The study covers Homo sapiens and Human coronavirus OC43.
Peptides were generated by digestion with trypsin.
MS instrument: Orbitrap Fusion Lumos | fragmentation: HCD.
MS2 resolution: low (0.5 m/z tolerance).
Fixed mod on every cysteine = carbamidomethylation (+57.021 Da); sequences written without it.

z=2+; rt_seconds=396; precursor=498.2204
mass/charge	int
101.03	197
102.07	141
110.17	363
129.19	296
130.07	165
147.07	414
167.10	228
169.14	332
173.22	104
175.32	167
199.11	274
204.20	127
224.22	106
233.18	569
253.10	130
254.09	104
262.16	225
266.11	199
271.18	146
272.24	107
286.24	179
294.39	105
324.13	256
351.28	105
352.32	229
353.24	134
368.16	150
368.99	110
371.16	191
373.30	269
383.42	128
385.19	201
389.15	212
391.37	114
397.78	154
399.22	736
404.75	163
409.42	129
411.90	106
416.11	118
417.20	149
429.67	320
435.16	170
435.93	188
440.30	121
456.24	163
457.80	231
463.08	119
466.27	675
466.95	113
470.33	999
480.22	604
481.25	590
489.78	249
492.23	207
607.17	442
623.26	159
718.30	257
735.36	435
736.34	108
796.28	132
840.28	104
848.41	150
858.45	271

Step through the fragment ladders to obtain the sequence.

From precursor m/z 498.2204 and charge 2+, the neutral mass comes to 994.426 Da.

We read the y series from the C-terminus, starting from water plus a proton (19.018):
y1 147.07: +128.05 = K/Q
y2 262.16: +115.09 = D
y4 492.23: +230.07 = tentatively D + D, or E + T, or M + V, order unknown
y5 607.17: +114.94 = D
y6 735.36: +128.19 = K/Q
y7 848.41: +113.05 = L/I
Delta mass, final y ion to intact peptide (MH+): 147.02 = tentatively F, or M(+15.99)

Combined: {147.02}L(K/Q)D{230.07}D(K/Q). These steps give only the mass of each gap. Mass does not tell L from I, so L stands for either.

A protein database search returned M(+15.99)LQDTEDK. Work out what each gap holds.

Gap 147.02 -> M(+15.99) (147.035)
Gap 230.07 -> TE (230.090)
Total: 994.428 Da calculated, 994.426 Da from the precursor.

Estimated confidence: confident
Peak annotations: {"147.07": "y1", "262.16": "y2", "492.23": "y4", "607.17": "y5", "735.36": "y6", "368.16": "y6++", "848.41": "y7", "389.15": "b3", "718.30": "y6-NH3", "371.16": "b3-H2O", "233.18": "a2", "736.34": "y6 13C"}